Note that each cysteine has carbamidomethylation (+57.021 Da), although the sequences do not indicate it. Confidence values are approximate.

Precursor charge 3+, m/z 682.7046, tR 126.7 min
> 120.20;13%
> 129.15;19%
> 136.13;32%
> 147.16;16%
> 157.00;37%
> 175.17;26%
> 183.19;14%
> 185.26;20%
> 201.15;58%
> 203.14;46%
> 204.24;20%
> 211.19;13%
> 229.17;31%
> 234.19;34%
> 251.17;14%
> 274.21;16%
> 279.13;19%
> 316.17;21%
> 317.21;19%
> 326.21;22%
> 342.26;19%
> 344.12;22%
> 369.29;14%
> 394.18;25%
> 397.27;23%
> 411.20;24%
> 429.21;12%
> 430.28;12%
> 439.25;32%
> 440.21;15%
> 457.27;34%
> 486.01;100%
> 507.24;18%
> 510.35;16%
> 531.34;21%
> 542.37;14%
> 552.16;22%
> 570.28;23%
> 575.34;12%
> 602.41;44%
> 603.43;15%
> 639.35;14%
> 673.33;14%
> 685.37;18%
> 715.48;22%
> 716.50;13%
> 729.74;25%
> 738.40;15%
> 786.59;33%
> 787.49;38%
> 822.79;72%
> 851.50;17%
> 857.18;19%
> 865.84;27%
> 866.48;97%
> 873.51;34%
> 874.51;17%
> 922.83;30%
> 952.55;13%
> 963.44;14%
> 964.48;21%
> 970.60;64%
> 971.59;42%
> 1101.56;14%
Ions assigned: 147.16 is y1 +K, 317.21 is y3 +LG, 430.28 is y4 +L, 531.34 is y5 +T, 602.41 is y6 +A, 715.48 is y7 +I, 786.59 is y8 +A, 873.51 is y9 +S, 970.60 is y10 +P, 486.01 is y10(2+), 229.17 is b2 +EV, 344.12 is b3 +D, 457.27 is b4 +L, 570.28 is b5 +L, 685.37 is b6 +D, 963.44 is b8 +YD, 129.15 is y1-H2O, 211.19 is b2-H2O, 326.21 is b3-H2O, 439.25 is b4-H2O, 201.15 is a2, 316.17 is a3, 429.21 is a4, 542.37 is y11(2+) or a5, 136.13 is immonium Y, 603.43 is y6 13C, 716.50 is y7 13C, 874.51 is y9 13C, 971.59 is y10 13C
Proposed peptide: EVDLLDYDLPSAIATLLGK
Assignment confidence: near certain, 99%
PTMs: none; Chemical formula: C93H152N20O31; Error: -0.6 ppm; Cleavages seen: 15 of 18; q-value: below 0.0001; Neutral mass: 2045.092 Da; Residues the ladder does not order: E1-V2, Y7-D8, L17-G18

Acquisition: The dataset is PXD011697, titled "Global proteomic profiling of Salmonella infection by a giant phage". Conditions of this sample: organism: Salmonella enterica serovar Typhimurium; material: cells; medium: M9CA medium with glucose. The proteins were cleaved with trypsin. Tandem mass spectra were obtained on Orbitrap Fusion Lumos. Fragments were measured at unit resolution, so match them within 0.5 m/z.